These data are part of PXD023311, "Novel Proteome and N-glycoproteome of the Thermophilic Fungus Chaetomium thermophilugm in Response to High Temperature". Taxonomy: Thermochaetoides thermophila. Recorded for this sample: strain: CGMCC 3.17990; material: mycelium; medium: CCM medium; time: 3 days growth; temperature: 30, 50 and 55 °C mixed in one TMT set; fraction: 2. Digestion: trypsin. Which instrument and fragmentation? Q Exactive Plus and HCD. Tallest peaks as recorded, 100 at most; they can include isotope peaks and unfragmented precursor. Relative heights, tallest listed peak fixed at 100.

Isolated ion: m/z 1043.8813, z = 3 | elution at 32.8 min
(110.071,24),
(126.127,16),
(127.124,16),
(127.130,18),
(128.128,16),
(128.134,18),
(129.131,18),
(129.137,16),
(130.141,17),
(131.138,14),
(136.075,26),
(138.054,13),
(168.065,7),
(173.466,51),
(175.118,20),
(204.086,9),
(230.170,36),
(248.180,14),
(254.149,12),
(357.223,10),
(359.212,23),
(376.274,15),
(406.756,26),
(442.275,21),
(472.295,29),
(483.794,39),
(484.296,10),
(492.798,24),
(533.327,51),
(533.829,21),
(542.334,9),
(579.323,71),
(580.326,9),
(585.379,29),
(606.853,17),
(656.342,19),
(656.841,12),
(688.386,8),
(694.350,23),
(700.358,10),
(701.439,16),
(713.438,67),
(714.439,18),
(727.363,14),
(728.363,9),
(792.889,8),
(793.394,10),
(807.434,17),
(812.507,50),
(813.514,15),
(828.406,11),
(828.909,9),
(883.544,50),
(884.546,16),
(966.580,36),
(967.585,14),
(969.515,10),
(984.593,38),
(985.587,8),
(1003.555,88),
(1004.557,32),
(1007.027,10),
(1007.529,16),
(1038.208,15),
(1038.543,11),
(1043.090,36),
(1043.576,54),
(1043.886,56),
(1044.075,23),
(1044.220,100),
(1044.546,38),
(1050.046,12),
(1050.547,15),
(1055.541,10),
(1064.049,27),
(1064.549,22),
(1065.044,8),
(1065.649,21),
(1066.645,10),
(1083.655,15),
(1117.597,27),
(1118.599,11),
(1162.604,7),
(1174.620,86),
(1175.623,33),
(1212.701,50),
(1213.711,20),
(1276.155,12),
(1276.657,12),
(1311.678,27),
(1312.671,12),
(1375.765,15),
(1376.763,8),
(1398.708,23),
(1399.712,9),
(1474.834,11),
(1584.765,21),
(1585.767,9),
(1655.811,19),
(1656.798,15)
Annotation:
  110.07 imm. H
  126.13 reporter ion
  127.12 reporter ion
  127.13 reporter ion
  128.13 reporter ion
  128.13 reporter ion
  129.13 reporter ion
  129.14 reporter ion
  130.14 reporter ion
  131.14 reporter ion
  136.08 imm. Y
  175.12 y1
  230.17 whole tag
  359.21 b1
  472.30 b2
  579.32 y4
  580.33 y4 13C
  585.38 b3
  656.34 y11^2
  656.84 y11^2 13C
  694.35 y5
  713.44 b4
  714.44 b4 13C
  792.89 y14^2
  793.39 y14^2 13C
  807.43 y6
  812.51 b5
  813.51 b5 13C
  828.41 y15^2
  828.91 y15^2 13C
  883.54 b6
  884.55 b6 13C
  966.58 b7-H2O
  967.59 b7-H2O 13C
  969.52 b16-H2O^2
  984.59 b7
  1003.56 y8
  1004.56 y8 13C
  1007.03 b17^2
  1007.53 b17^2 13C
  1038.21 p-NH3^3
  1038.54 p-NH3^3 13C
  1043.89 p^3
  1044.22 p^3 13C
  1044.55 p^3 13C2
  1055.54 b18-NH3^2
  1064.05 b18^2
  1064.55 b18^2 13C
  1065.04 b18^2 13C2
  1065.65 b8-H2O
  1066.65 b8-H2O 13C
  1083.66 b8
  1117.60 y9
  1118.60 y9 13C
  1174.62 y10
  1175.62 y10 13C
  1212.70 b9
  1213.71 b9 13C
  1276.16 b22^2
  1276.66 b22^2 13C
  1311.68 y11
  1312.67 y11 13C
  1375.77 b10
  1376.76 b10 13C
  1398.71 y12
  1399.71 y12 13C
  1474.83 b11
  1584.77 y14
  1585.77 y14 13C
  1655.81 y15
Proposed peptides:
#1 (+229.16)-EIIQVATVEYVAGESHGNPVIDYLQR (almost certain, 99%)
PTMs: a TMT 6/10/11-plex tag on the N-terminus | Elemental formula: C137[13C]4H222N35[15N]O44 | Error: -4.0 ppm | Species: Chaetomium thermophilum | Order not fixed by the main ion series: G13-E14, P19-V20, Y23-Q25